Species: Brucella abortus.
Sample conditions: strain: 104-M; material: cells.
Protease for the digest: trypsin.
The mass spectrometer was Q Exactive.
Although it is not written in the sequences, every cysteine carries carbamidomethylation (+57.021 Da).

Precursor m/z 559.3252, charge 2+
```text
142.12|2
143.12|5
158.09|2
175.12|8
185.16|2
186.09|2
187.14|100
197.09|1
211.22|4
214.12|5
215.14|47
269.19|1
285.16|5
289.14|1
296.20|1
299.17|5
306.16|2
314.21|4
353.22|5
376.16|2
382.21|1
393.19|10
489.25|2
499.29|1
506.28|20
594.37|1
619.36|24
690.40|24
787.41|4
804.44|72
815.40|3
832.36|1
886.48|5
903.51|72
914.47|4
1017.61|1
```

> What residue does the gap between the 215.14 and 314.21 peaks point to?
A residue mass of 99.07, that of valine (V), matches the observed gap of 99.07.

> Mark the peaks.
175.12	y1
306.16	y2
393.19	y3
506.28	y4
619.36	y5
690.40	y6
804.44	y7
903.51	y8
215.14	b2
314.21	b3
499.29	b5
158.09	y1-NH3
289.14	y2-NH3
376.16	y3-NH3
489.25	y4-NH3
787.41	y7-NH3
886.48	y8-NH3
296.20	b3-H2O
187.14	a2
186.09	internal NA
214.12	internal VN
285.16	internal VNA
299.17	internal NAL

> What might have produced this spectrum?
TLVNALLSMR, near certain

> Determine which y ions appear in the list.
y1, y2, y3, y4, y5, y6, y7 and y8.

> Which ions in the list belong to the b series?
b2, b3 and b5.